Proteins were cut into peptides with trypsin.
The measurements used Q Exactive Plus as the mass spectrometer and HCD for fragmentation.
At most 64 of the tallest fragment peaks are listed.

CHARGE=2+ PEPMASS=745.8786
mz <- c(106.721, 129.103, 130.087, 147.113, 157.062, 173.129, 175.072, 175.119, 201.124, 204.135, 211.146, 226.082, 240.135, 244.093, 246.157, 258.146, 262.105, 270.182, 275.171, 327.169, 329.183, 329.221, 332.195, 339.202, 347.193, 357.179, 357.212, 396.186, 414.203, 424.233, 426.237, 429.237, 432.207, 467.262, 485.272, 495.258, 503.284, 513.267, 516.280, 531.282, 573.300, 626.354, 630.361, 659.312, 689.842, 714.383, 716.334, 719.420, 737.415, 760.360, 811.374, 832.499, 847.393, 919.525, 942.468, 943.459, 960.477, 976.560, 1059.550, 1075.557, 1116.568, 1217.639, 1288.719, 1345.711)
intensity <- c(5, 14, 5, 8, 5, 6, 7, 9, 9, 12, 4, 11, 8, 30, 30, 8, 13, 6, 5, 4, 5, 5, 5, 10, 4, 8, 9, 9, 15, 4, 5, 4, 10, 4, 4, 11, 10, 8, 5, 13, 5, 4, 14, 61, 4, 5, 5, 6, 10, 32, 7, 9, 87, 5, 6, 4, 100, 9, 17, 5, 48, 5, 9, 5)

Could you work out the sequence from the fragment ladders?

Precursor m/z 745.8786 at 2+ works out to 1489.743 Da neutral mass.

y series, C-terminal residue first, counted from water plus a proton (19.018):
y1 175.119: +156.101 = R
y2 246.157: +71.038 = A
y 659.312: +413.155 = an unassigned stretch
y 760.360: +101.048 = T
y 847.393: +87.033 = S
y 960.477: +113.084 = L/I
y 1059.550: +99.073 = V
y 1116.568: +57.018 = G
Going from the last y ion to the whole peptide (MH+): 374.18 = an unassigned stretch

b-ion ladder, read starting at the N-terminus, from a single proton (1.007):
b2 175.072: +174.065 = a gap (could be A + C, or S + S, in either order)
b3 262.105: +87.033 = S
b5 432.207: +170.102 = a gap (could be A + V, or G + L/I, in either order)
b6 531.282: +99.075 = V

Joining the ladders at b 262.105 and y 1116.568: 113.08 = L/I

So far the sequence reads {174.065}SLGVLST{413.155}AR, with masses in place of the unread parts. Each L may be isoleucine.

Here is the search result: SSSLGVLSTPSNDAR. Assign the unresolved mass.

174.065: SS, 174.064 by calculation
413.155: PSND, 413.155 by calculation
The whole peptide comes to 1489.737 Da, against 1489.743 measured.

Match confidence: confident
Peak labels: 157.062 -> b2-H2O, 173.129 -> internal-SL-CO, 175.072 -> b2, 175.119 -> y1, 201.124 -> internal-SL, 240.135 -> internal-SLG-H2O, 244.093 -> b3-H2O, 246.157 -> y2, 258.146 -> internal-SLG, 262.105 -> b3, 270.182 -> internal-LGV, 357.179 -> b4-H2O, 357.212 -> internal-SLGV, 414.203 -> b5-H2O, 432.207 -> b5, 503.284 -> a6, 513.267 -> b6-H2O, 531.282 -> b6, 626.354 -> b7-H2O, 659.312 -> y6, 760.360 -> y7, 847.393 -> y8, 942.468 -> y9-H2O, 943.459 -> y9-NH3, 960.477 -> y9, 1059.550 -> y10, 1116.568 -> y11